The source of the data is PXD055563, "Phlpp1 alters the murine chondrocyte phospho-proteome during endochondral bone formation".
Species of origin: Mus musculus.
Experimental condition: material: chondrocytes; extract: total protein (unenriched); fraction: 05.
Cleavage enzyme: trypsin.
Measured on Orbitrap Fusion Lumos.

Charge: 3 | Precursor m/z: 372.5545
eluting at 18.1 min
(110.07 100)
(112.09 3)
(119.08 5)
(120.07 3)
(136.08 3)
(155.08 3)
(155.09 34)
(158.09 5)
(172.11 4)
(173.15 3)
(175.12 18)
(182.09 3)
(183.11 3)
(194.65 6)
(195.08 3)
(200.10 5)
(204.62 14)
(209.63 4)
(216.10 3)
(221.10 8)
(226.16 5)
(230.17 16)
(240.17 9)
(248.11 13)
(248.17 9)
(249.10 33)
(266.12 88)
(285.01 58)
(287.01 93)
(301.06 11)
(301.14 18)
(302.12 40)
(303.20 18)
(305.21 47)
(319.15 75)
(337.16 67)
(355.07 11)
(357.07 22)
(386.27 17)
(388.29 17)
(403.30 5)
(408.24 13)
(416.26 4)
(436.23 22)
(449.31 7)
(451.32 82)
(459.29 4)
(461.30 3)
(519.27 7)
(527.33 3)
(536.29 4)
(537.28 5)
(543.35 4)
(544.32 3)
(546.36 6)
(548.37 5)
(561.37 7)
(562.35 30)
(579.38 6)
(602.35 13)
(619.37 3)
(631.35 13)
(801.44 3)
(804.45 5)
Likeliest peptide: HQAVTQK[TMTpro]
Probability: 0.98
Also possible: none found
PTMs: a TMTpro tag on K7; Chemical formula: C42[13C]7H83N13[15N]2O14; Calculated monoisotopic mass: 1114.6419 Da; Precursor error: -0.2 ppm; Share of listed intensity explained: 53%; Bond coverage: 5 of 6; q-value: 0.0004; Protein's organism: Mus musculus; Residues whose order the peaks leave open: H1-Q2
Fragment assignments:
451.32	y1
226.16	y1++
579.38	y2
266.12	b2
337.16	b3
436.23	b4
537.28	b5
561.37	y2-H2O
562.35	y2-NH3
248.11	b2-H2O
249.10	b2-NH3
319.15	b3-H2O
519.27	b5-H2O
408.24	a4
172.11	QA-CO internal
200.10	QA internal
110.07	immonium H
305.21	whole tag